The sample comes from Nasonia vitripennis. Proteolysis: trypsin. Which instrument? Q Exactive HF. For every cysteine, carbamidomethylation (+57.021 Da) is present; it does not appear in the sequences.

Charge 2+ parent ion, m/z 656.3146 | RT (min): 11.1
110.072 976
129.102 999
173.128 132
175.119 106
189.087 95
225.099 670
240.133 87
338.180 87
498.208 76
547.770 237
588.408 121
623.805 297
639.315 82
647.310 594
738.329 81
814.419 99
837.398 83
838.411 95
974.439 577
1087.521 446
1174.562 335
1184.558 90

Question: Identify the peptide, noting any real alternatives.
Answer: HSICGTPQQQR
Confidence in the match: firm

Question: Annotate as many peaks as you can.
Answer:
m/z 175.12: y1
m/z 814.42: y7
m/z 974.44: y8
m/z 1087.52: y9
m/z 1174.56: y10
m/z 225.10: b2
m/z 338.18: b3
m/z 498.21: b4
m/z 639.32: y5-NH3
m/z 647.31: prec-H2O^2
m/z 110.07: imm. H

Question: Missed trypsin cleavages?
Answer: There are none.